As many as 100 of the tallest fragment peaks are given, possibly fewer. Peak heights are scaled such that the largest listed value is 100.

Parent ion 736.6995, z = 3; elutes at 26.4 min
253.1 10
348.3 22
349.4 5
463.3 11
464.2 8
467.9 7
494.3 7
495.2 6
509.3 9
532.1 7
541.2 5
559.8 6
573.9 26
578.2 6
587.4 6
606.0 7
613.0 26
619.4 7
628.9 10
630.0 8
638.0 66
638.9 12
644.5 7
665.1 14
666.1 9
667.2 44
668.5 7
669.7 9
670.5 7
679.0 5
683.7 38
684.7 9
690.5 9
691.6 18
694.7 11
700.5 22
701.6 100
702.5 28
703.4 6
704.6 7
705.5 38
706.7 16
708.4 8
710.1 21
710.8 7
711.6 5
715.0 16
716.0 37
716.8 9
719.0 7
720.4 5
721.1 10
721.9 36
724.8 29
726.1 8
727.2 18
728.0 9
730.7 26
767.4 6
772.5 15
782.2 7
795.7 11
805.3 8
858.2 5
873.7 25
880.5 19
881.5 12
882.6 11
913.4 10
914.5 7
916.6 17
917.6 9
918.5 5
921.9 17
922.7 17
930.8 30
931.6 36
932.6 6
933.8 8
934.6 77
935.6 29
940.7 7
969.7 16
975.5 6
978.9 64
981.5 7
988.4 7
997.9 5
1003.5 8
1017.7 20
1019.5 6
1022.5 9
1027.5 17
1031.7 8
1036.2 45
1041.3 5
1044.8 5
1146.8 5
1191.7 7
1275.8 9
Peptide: HDLQC[Carbamidomethyl]LLHEKPFAGVN[Deamidated]GSGK
Confidence: strong
Chemical formula: C96H150N28O30S; Calculated mass: 2207.0793 Da; Mass error: -1.2 ppm; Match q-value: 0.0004; Neutral mass: 2207.077 Da; Order not fixed by the main ion series: L3-Q4, C5-L6, P11-F12, G14-V15, G17-G19
Ion assignments:
  934.6 y10
  638.0 b10^2+
  978.9 y18^2+
  1036.2 y19^2+
  935.6 y10 M+1
  573.9 b9^2+
  873.7 b15^2+
  348.3 y4
  1017.7 b8
  880.5 b7
  665.1 y13^2+
  881.5 b7 M+1
  795.7 b13^2+
  463.3 y5
  253.1 b2
  628.9 b10-H2O^2+
  690.5 y8
  509.3 b8^2+
  1031.7 b19^2+
  532.1 y11^2+
  619.4 y7
  494.3 b4
  467.9 y10^2+
  1191.7 y12
  767.4 b6
  858.2 y16^2+
  1146.8 b9

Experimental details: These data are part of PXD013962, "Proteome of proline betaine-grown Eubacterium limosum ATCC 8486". Derived from Eubacterium limosum. The study asks which enzymes let the human gut acetogen Eubacterium limosum demethylate proline betaine to N-methyl proline. Cells grown on defined medium with proline betaine were profiled by proteomics, and the proteomes were compared with lactate-grown cells to find the proline betaine:tetrahydrofolate methyltransferase system. Sample details: strain: ATCC 8486; material: cells; medium: defined medium with 50 mM proline betaine; treatment: growth substrate proline betaine. The protein sample was treated with trypsin for digestion. Mass spectrometer: Orbitrap Fusion. Fragments were measured at unit resolution, so match them within 0.5 m/z.